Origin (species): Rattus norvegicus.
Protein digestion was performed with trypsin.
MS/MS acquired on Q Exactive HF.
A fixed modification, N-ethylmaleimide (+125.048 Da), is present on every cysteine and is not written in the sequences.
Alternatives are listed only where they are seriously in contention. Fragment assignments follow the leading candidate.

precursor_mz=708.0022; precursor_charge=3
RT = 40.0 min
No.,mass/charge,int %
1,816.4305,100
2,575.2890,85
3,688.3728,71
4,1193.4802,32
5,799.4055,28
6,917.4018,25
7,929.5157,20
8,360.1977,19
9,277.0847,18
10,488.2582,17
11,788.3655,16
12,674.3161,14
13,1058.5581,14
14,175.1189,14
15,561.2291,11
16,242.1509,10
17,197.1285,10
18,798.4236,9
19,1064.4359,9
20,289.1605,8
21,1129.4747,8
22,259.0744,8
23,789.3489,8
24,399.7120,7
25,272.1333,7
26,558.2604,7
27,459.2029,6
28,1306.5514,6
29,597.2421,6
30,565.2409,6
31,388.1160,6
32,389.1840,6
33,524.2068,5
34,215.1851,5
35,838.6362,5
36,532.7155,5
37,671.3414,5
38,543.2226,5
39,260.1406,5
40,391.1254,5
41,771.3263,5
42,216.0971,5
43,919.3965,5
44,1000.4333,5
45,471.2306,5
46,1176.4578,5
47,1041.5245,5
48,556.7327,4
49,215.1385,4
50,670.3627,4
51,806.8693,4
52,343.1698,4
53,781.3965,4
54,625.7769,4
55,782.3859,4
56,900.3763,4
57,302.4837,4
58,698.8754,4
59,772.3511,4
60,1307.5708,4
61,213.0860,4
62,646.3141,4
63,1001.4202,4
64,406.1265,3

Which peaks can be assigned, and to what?
mz,ion
175.1189,y1 +R
289.1605,y2 +N
360.1977,y3 +A
488.2582,y4 +Q
575.2890,y5 +S
688.3728,y6 +L
816.4305,y7 +Q
929.5157,y8 +I
1058.5581,y9 +E
260.1406,b2 +KM
389.1840,b3 +E
561.2291,b5 +GD
674.3161,b6 +L
788.3655,b7 +N
917.4018,b8 +E
459.2029,b8++
1064.4359,b9 +M[+15.9949]
532.7155,b9++
1193.4802,b10 +E
597.2421,b10++
1306.5514,b11 +I
272.1333,y2-NH3
343.1698,y3-NH3
471.2306,y4-NH3
558.2604,y5-NH3
670.3627,y6-H2O
671.3414,y6-NH3
798.4236,y7-H2O
799.4055,y7-NH3
399.7120,y7-H2O++
1041.5245,y9-NH3
543.2226,b5-H2O
771.3263,b7-NH3
900.3763,b8-NH3
1000.4333,b9-CH4SO
524.2068,b9-NH3++
1129.4747,b10-CH4SO
1176.4578,b10-NH3
216.0971,int(SQ)
242.1509,int(IQ)
259.0744,int(EM[+15.9949]-H2O)
277.0847,int(EM[+15.9949])
388.1160,int(EM[+15.9949]E-H2O)
391.1254,int(NEM[+15.9949])
406.1265,int(EM[+15.9949]E)

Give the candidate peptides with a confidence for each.
KMEGDLNEM[+15.9949]EIQLSQANR
Probability: 99%

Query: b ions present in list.
b2, b3, b5, b6, b7, b8, b9, b10 and b11.

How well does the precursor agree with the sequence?
We calculate m/z 708.0016, so the error is +0.8 ppm.

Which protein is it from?
Myosin-6 (Myh6, P02563), residues 1618 to 1635 (not unique: other genes encoding it, 1).

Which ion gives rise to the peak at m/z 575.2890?
mz=575.2890; ion=y5; description=the last 5 residues (SQANR), charge 1+